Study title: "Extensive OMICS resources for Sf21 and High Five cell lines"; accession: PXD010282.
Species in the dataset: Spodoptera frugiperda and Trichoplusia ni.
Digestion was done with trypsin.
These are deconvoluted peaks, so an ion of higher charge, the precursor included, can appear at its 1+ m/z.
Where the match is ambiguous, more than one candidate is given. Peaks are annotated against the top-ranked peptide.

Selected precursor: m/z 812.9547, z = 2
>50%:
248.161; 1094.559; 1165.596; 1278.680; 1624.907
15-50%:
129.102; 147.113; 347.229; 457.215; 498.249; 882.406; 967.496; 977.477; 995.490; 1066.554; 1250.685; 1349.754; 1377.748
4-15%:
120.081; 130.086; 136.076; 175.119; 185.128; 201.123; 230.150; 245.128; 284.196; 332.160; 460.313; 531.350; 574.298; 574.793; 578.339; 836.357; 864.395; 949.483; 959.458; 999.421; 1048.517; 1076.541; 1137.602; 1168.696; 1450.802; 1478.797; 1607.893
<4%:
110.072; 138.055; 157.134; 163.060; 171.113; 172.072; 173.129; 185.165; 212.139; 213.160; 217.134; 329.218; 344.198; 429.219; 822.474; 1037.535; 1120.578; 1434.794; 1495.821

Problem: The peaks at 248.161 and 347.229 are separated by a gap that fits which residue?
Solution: Measured gap 99.068 versus residue mass 99.068: a match to valine (V).

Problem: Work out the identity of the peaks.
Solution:
147.113	y_1 +K
248.161	y_2 +T
347.229	y_3 +V
460.313	y_4 +L
531.350	y_5 +A
1168.696	y_12
172.072	b_2 +GN
457.215	b_4 +ER
882.406	b_9
995.490	b_10 +L
498.249	b_10++
1094.559	b_11 +V
1165.596	b_12 +A
1278.680	b_13 +L
1377.748	b_14 +V
1478.797	b_15 +T
129.102	y_1-H2O
130.086	y_1-NH3
230.150	y_2-H2O
329.218	y_3-H2O
864.395	b_9-H2O
977.477	b_10-H2O
1076.541	b_11-H2O
574.298	b_12-H2O++
574.793	b_12-NH3++
429.219	a_4
967.496	a_10
1137.602	a_12
1250.685	a_13
1349.754	a_14
1450.802	a_15
1624.907	parent
157.134	int(AL-CO)
171.113	int(VA)
173.129	int(SL-CO)
185.128	int(AL)
185.165	int(LV-CO)
201.123	int(SL)
213.160	int(LV)
284.196	int(LVA)

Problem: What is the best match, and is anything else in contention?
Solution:
#1 GNERPPSGSLVALVTK (confidence 0.99)

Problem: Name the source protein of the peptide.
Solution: Dihydropteridine reductase (LOC118266284, A0A9R0EI70, Spodoptera frugiperda), residues 210 to 225; number of other genes with the same peptide: 1.

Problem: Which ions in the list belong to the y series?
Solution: y1, y2, y3, y4, y5 and y12.

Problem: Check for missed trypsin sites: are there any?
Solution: There are none.

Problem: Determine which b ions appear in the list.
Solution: b2, b4, b9, b10, b11, b12, b13, b14 and b15.